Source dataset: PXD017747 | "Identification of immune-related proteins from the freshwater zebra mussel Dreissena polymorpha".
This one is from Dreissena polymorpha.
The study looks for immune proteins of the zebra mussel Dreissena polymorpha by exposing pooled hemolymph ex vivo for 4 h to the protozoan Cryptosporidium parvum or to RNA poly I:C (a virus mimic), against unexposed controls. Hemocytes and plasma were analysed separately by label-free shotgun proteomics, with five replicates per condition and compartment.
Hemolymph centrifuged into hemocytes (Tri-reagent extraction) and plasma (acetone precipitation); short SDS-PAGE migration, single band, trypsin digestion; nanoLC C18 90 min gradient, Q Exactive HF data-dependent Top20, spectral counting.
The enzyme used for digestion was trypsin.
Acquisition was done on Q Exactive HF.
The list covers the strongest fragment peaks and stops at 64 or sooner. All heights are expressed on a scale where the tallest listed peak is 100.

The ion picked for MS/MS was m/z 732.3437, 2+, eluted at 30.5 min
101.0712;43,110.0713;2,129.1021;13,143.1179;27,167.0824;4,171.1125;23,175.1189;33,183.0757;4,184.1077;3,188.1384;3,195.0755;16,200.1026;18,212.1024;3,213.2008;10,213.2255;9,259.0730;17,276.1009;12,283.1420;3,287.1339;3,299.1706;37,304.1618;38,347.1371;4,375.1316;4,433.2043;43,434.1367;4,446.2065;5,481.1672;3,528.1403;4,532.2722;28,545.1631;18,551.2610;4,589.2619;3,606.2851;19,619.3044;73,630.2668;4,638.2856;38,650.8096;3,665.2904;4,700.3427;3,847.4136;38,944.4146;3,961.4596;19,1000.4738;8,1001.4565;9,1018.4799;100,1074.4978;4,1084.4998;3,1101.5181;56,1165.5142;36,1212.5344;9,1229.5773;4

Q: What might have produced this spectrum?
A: VAQM(ox)GNDLSVEER (prob. 99%)

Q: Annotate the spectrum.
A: {"175.12": "y(1) +R", "304.16": "y(2) +E", "433.20": "y(3) +E", "532.27": "y(4) +V", "619.30": "y(5) +S", "847.41": "y(7) +DL", "961.46": "y(8) +N", "1018.48": "y(9) +G", "1165.51": "y(10) +M(ox)", "171.11": "b(2) +VA", "299.17": "b(3) +Q", "446.21": "b(4) +M(ox)", "287.13": "y(2)-NH3", "1000.47": "y(9)-H2O", "1001.46": "y(9)-NH3", "1101.52": "y(10)-CH4SO", "1229.58": "y(11)-CH4SO", "638.29": "y(11)-H2O++", "143.12": "a(2)", "700.34": "parent-CH4SO++", "200.10": "int(AQ)", "276.10": "int(QM(ox))", "347.14": "int(AQM(ox))", "434.14": "int(M(ox)GND)", "101.07": "imm Q"}